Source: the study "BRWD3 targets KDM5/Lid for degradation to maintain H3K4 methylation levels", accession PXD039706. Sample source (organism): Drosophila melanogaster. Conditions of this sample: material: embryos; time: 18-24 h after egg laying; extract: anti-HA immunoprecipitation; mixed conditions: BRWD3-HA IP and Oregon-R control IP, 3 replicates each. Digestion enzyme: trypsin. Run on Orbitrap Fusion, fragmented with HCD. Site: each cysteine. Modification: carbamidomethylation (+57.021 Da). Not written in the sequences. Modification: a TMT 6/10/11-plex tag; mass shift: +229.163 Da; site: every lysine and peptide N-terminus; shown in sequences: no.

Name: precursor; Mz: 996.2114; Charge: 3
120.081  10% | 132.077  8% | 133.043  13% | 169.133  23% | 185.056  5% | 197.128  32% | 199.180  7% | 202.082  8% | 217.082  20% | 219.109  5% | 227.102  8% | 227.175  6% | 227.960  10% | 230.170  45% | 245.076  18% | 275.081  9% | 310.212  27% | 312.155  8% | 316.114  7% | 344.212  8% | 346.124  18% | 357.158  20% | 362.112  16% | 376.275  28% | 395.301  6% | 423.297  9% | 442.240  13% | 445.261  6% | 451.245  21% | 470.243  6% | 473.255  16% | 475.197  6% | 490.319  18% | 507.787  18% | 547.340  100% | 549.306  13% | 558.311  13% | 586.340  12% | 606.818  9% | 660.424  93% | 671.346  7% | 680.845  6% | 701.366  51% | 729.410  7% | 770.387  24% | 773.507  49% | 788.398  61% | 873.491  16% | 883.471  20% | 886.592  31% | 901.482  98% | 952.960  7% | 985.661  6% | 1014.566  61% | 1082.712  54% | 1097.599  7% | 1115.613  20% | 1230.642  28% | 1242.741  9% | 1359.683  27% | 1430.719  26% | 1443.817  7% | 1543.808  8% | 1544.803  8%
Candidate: NELDSLLTDEALSNCPVLILGNK - high
PTMs: only the fixed ones | Formula: C124[13C]8H222N30[15N]2O43S | Theoretical neutral mass: 2985.6098 Da | Cleavages seen: 21 of 22 | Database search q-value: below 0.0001 | Taxon: Drosophila melanogaster | Residues the ladder does not order: S13-N14
Annotation: immonium C(cam) = 133.043, internal-PV-28 = 169.133, internal-PV = 197.128, internal-LL-28 = 199.180, internal-SN = 202.082, internal-TD = 217.082, internal-LL = 227.175, tag ion = 230.170, internal-DE = 245.076, internal-NC = 275.081, internal-PVL = 310.212, internal-DEA = 316.114, b1 = 344.212, internal-TDE = 346.124, internal-CPV = 357.158, internal-SNC = 362.112, y1 = 376.275, internal-PVLI = 423.297, a2 = 445.261, internal-CPVL = 470.243, b2 = 473.255, internal-LSNC = 475.197, y2 = 490.319, y3 = 547.340, b3 = 586.340, y4 = 660.424, b4 = 701.366, b5-18 = 770.387, y5 = 773.507, b5 = 788.398, a6 = 873.491, b6-18 = 883.471, y6 = 886.592, b6 = 901.482, y7 = 985.661, b7 = 1014.566, y8 = 1082.712, b8-18 = 1097.599, b8 = 1115.613, b9 = 1230.642, y9 = 1242.741, b10 = 1359.683, b11 = 1430.719, y11 = 1443.817, b12 = 1543.808, b12 13C = 1544.803